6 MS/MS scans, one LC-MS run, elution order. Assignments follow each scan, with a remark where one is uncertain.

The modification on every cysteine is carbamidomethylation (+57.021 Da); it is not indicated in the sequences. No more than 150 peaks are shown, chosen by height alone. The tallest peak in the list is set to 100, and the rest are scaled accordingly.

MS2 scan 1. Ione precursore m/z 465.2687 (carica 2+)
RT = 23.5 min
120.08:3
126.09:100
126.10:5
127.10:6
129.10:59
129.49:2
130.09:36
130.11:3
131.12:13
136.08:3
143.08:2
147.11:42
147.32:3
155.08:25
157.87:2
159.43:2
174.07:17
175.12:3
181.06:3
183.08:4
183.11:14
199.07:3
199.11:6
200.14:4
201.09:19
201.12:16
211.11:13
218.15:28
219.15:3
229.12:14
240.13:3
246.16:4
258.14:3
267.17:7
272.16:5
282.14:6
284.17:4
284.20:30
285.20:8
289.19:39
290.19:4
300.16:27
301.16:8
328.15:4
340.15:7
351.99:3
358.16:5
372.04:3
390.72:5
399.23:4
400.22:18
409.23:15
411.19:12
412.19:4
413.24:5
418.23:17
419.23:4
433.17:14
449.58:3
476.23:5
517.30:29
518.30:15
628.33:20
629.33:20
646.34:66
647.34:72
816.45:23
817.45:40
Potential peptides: {"(ac)-LKEVEAAK": "95%"}
Molecular formula: C41H72N10O14
Explained peaks: y1-H2O+ = 129.10, y1-NH3+ = 130.09, y1-H2O+ isotope = 130.11, y1+ = 147.11, y2-H2O+ = 200.14, y2-NH3+ = 201.12, y2+ = 218.15, y2+ isotope = 219.15, b2-NH3+ = 267.17, y3-NH3+ = 272.16, internal VEA-H2O = 282.14, b2+ = 284.20, b2+ isotope = 285.20, y3+ = 289.19, y3+ isotope = 290.19, internal VEA = 300.16, internal VEA isotope = 301.16, internal EVE-H2O = 340.15, internal EVE = 358.16, y4-H2O+ = 400.22, b3+ = 413.24, y4+ = 418.23, y4+ isotope = 419.23, y5+ = 517.30, y5+ isotope = 518.30, y6-H2O+ = 628.33, y6+ = 646.34

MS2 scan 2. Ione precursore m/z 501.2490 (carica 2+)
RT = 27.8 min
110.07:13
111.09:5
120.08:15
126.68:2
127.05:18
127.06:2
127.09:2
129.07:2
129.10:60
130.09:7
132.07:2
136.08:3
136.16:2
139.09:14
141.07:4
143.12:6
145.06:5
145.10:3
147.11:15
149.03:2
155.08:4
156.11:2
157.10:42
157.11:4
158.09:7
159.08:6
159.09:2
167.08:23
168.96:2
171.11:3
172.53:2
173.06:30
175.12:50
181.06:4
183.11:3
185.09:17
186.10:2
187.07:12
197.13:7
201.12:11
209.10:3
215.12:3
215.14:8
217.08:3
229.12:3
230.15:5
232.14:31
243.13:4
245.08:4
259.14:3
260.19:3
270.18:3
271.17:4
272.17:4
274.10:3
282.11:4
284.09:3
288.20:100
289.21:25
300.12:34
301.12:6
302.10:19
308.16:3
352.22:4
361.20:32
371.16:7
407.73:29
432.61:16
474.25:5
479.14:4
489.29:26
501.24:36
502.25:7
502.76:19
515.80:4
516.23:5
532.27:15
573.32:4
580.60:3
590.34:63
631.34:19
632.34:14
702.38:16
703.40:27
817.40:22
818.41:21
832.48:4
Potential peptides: {"(ac)-AADAVEDLR": "99%"}
Molecular formula: C41H68N12O17
Explained peaks: a2+ = 157.10, y1-H2O+ = 157.11, y1-NH3+ = 158.09, b2-H2O+ = 167.08, y1+ = 175.12, b2+ = 185.09, b2+ isotope = 186.10, y2-NH3+ = 271.17, b3-H2O+ = 282.11, y2+ = 288.20, y2+ isotope = 289.21, b3+ = 300.12, b3+ isotope = 301.12, b4+ = 371.16, y4+ = 532.27, y5+ = 631.34, y5+ isotope = 632.34, y6+ = 702.38, y7+ = 817.40, y7+ isotope = 818.41

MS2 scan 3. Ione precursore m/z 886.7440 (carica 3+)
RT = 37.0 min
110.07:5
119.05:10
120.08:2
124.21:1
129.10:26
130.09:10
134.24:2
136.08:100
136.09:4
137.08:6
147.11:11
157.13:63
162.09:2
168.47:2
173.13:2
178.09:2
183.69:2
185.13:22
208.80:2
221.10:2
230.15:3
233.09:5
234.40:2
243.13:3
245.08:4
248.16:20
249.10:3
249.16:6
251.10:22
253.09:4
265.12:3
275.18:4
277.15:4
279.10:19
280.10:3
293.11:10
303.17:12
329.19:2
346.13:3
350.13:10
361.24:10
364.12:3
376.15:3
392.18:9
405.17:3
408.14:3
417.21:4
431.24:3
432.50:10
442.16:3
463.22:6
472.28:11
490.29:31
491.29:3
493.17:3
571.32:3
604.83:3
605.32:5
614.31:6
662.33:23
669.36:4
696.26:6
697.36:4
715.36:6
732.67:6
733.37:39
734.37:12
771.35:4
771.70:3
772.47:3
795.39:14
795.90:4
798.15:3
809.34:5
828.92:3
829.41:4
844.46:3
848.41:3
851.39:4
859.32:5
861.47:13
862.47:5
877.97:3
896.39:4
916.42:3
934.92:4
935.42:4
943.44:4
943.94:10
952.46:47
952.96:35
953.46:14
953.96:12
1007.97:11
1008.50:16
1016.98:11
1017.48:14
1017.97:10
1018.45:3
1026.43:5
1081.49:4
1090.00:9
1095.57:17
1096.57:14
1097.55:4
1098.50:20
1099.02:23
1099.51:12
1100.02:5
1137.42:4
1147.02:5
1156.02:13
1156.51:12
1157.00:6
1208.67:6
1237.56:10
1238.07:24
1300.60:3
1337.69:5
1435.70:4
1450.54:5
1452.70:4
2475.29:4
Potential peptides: {"ALYDYEGQEHDELSFKAGDELTK": "99%"}
Molecular formula: C117H172N28O43
Explained peaks: Imm-H = 110.07, Imm-F = 120.08, y1-H2O+ = 129.10, y1-NH3+ = 130.09, Imm-Y = 136.08, Imm-Y isotope = 137.08, y1+ = 147.11, a2+ = 157.13, b2+ = 185.13, y2-H2O+ = 230.15, internal EL = 243.13, internal DE = 245.08, y2+ = 248.16, internal LY-CO = 249.16, internal YD-CO = 251.10, internal HD = 253.09, internal YE-CO = 265.12, internal LY = 277.15, internal YD = 279.10, internal YD isotope = 280.10, internal YE = 293.11, internal YEG = 350.13, y3+ = 361.24, internal LYD = 392.18, internal DYE = 408.14, y8++ = 431.24, internal YDY = 442.16, b4+ = 463.22, y4-H2O+ = 472.28, y4+ = 490.29, y4+ isotope = 491.29, y11++ = 604.83, y5+ = 605.32, y6+ = 662.33, y12++ = 669.36, y7-H2O+ = 715.36, y7+ = 733.37, y7+ isotope = 734.37, y14++ = 795.39, y14++ isotope = 795.90, y15-NH3++ = 851.39, y8+ = 861.47, y8+ isotope = 862.47, y17-H2O++ = 943.44, y17-NH3++ = 943.94, y17++ = 952.46, y17++ isotope = 952.96, y17++ 2nd isotope = 953.46, y17++ 3rd isotope = 953.96, y18-H2O++ = 1007.97, y18++ = 1016.98, y18++ isotope = 1017.48, y18++ 2nd isotope = 1017.97, b18-H2O++ = 1018.45, y19-NH3++ = 1090.00, y10+ = 1095.57, y10+ isotope = 1096.57, y19++ = 1098.50, y20-H2O++ = 1147.02, y20++ = 1156.02, y11+ = 1208.67, y21++ = 1237.56, y21++ isotope = 1238.07, y12+ = 1337.69, y13-NH3+ = 1435.70, y13+ = 1452.70

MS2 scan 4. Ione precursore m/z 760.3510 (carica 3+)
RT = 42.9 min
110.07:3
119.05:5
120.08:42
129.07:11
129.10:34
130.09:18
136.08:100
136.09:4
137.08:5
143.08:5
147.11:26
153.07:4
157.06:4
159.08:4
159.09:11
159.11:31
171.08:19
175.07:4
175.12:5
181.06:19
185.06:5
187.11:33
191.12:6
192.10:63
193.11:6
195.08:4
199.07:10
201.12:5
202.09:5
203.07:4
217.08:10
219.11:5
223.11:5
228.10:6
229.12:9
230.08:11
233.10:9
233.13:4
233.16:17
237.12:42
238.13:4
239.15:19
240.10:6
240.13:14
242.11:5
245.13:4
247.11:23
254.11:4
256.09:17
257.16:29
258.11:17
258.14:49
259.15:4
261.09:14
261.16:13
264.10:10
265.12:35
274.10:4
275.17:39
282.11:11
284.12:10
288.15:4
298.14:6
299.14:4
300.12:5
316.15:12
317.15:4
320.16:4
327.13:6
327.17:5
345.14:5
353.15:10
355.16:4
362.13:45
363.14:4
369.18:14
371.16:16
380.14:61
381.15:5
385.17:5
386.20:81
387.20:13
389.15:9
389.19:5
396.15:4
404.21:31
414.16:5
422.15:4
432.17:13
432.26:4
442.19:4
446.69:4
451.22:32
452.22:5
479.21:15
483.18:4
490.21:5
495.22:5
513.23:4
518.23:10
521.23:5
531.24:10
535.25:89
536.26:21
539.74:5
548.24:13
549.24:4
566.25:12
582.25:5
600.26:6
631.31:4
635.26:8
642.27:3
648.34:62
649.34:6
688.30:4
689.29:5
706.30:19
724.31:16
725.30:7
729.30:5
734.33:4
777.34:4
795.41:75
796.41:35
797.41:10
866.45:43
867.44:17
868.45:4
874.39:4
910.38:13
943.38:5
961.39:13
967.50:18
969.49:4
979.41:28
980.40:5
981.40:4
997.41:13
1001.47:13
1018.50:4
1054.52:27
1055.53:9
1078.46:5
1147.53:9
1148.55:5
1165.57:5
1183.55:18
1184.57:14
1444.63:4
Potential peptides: {"YTDVSSAADSVESTAFIMEQK": "99%"}
Molecular formula: C97H151N23O38S
Explained peaks: Imm-F = 120.08, y1-H2O+ = 129.10, y1-NH3+ = 130.09, Imm-Y = 136.08, Imm-Y isotope = 137.08, internal AA = 143.08, y1+ = 147.11, internal SS-H2O = 157.06, internal SA = 159.08, internal VS-CO = 159.11, internal SS = 175.07, internal DS-H2O = 185.06, internal VS = 187.11, internal AF-CO = 191.12, internal TD-H2O = 199.07, internal VE-CO = 201.12, internal DS = 203.07, internal TD = 217.08, internal AF = 219.11, internal VE = 229.12, internal ME-CO = 233.10, internal FI-CO = 233.16, a2+ = 237.12, a2+ isotope = 238.13, internal IM = 245.13, b2-H2O+ = 247.11, internal ADS-H2O = 256.09, y2-H2O+ = 257.16, y2-NH3+ = 258.14, y2-NH3+ isotope = 259.15, internal ME = 261.09, internal FI = 261.16, b2+ = 265.12, internal ADS = 274.10, y2+ = 275.17, internal TDV-H2O = 298.14, internal TDV = 316.15, internal SSAA = 317.15, internal TAF = 320.16, internal SAAD = 345.14, b3-H2O+ = 362.13, b3-H2O+ isotope = 363.14, b3+ = 380.14, b3+ isotope = 381.15, y3-H2O+ = 386.20, y3-H2O+ isotope = 387.20, y3+ = 404.21, a4+ = 451.22, a4+ isotope = 452.22, b4+ = 479.21, y4-NH3+ = 518.23, y4+ = 535.25, y4+ isotope = 536.26, b5-H2O+ = 548.24, b5-H2O+ isotope = 549.24, b5+ = 566.25, y5-NH3+ = 631.31, y5+ = 648.34, b7-H2O+ = 706.30, b7+ = 724.31, b8-H2O+ = 777.34, y6+ = 795.41, y6+ isotope = 796.41, y6+ 2nd isotope = 797.41, y7+ = 866.45, y7+ isotope = 867.44, y7+ 2nd isotope = 868.45, b9+ = 910.38, y8+ = 967.50, b10-H2O+ = 979.41, b10-H2O+ isotope = 980.40, b10-H2O+ 2nd isotope = 981.40, b10+ = 997.41, y9+ = 1054.52, b11-H2O+ = 1078.46, y10-H2O+ = 1165.57

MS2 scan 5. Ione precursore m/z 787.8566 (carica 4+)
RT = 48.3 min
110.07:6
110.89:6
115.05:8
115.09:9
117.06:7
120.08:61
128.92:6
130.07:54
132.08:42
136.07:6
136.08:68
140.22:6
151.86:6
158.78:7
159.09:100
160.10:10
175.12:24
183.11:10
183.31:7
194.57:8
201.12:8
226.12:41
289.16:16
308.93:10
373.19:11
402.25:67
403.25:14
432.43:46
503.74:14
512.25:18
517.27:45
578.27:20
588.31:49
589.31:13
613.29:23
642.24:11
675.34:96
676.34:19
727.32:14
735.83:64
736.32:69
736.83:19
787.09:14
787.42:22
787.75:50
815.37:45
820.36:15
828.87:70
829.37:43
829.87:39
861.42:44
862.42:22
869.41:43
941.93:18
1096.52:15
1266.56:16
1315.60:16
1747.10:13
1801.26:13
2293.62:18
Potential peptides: {"WFRANHGPGMAMNWPQFEEWSADLNR at M+1": "70%", "WFRANHGPGMAMNWPQ(deam)FEEWSADLNR": "20%"}
Explained peaks for the first candidate: Imm-H = 110.07, Imm-F = 120.08, Imm-W = 159.09, Imm-W isotope = 160.10, y1+ = 175.12, internal PQ = 226.12, y2+ = 289.16, internal PQF = 373.19, y3+ = 402.25, y3+ isotope = 403.25, b9-NH3++ = 503.74, b9++ = 512.25, y4+ = 517.27, y5+ = 588.31, y5+ isotope = 589.31, b11++ = 613.29, b5+ = 675.34, b5+ isotope = 676.34, b13-NH3++ = 727.32, b13++ = 735.83, b13++ isotope = 736.32, b13++ 2nd isotope = 736.83, b14-NH3++ = 820.36, b14++ = 828.87, b14++ isotope = 829.37, b14++ 2nd isotope = 829.87, y7+ = 861.42, y7+ isotope = 862.42, b7+ = 869.41, y10+ = 1266.56

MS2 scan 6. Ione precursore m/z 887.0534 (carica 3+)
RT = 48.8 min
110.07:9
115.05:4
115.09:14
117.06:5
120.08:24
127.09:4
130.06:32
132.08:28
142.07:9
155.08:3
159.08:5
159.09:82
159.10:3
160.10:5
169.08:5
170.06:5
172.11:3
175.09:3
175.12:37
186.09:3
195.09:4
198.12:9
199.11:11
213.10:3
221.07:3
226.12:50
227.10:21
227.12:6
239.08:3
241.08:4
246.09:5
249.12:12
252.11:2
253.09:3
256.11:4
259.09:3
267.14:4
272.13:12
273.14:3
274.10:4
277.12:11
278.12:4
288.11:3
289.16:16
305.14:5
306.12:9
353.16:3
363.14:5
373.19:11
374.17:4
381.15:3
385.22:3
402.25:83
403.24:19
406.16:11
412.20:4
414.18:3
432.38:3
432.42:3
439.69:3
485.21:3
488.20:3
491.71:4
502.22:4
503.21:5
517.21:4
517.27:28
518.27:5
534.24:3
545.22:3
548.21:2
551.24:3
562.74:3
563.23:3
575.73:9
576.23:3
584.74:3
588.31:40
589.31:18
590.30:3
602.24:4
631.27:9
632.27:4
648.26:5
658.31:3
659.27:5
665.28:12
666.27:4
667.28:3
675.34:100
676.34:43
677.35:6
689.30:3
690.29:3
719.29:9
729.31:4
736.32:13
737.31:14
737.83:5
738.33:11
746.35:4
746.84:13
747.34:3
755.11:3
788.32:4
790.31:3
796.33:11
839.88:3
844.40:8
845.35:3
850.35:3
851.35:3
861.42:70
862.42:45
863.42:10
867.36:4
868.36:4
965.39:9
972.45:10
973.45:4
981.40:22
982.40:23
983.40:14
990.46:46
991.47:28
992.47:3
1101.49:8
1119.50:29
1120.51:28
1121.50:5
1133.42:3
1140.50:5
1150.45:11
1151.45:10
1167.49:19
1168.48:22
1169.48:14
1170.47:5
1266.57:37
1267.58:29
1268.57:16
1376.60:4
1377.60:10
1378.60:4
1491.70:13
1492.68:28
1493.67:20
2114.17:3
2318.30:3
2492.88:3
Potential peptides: {"ANHGPGMAMN(deam)WPQFEEWSADLNR": "50%", "ANHGPGMAMNWPQ(deam)FEEWSADLNR": "45%"}
Explained peaks for the first candidate: Imm-H = 110.07, Imm-F = 120.08, internal GP-CO = 127.09, internal GP = 155.08, internal SA = 159.08, Imm-W = 159.09, Imm-W isotope = 160.10, y1+ = 175.12, internal HG = 195.09, internal PQ-CO = 198.12, internal PQ = 226.12, internal PQ isotope = 227.12, internal EE-H2O = 241.08, internal FE-CO = 249.12, internal NH = 252.11, internal EE = 259.09, y2-NH3+ = 272.13, y2-NH3+ isotope = 273.14, internal SAD = 274.10, internal FE = 277.12, internal FE isotope = 278.12, y2+ = 289.16, b3-H2O+ = 305.14, b3-NH3+ = 306.12, b4-NH3+ = 363.14, internal PQF = 373.19, y3-NH3+ = 385.22, y3+ = 402.25, internal FEE = 406.16, internal WPQ = 412.20, internal PGMAM = 488.20, b6-NH3+ = 517.21, y4+ = 517.27, y4+ isotope = 518.27, b6+ = 534.24, b11-H2O++ = 575.73, b11-H2O++ isotope = 576.23, b11++ = 584.74, y5+ = 588.31, y5+ isotope = 589.31, internal PQFEE = 631.27, b7-NH3+ = 648.26, y6-NH3+ = 658.31, b7+ = 665.28, y6+ = 675.34, y6+ isotope = 676.34, y6+ 2nd isotope = 677.35, y11-NH3++ = 689.30, b8-NH3+ = 719.29, b8+ = 736.32, y12-NH3++ = 737.83, y12++ = 746.35, y7-NH3+ = 844.40, y7+ = 861.42, y7+ isotope = 862.42, y7+ 2nd isotope = 863.42, b9+ = 867.36, b9+ isotope = 868.36, y8-H2O+ = 972.45, y8-H2O+ isotope = 973.45, b10+ = 982.40, b10+ isotope = 983.40, y8+ = 990.46, y8+ isotope = 991.47, y8+ 2nd isotope = 992.47, y9-H2O+ = 1101.49, y9+ = 1119.50, y9+ isotope = 1120.51, y9+ 2nd isotope = 1121.50, y19++ = 1140.50, b11-H2O+ = 1150.45, b11-H2O+ isotope = 1151.45, b11+ = 1168.48, b11+ isotope = 1169.48, b11+ 2nd isotope = 1170.47, y10+ = 1266.57, y10+ isotope = 1267.58, y10+ 2nd isotope = 1268.57, y11-NH3+ = 1377.60, y11-NH3+ isotope = 1378.60, y12+ = 1491.70

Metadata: Source organism: Homo sapiens. Peptides were produced with trypsin as the protease. Fragmented by HCD.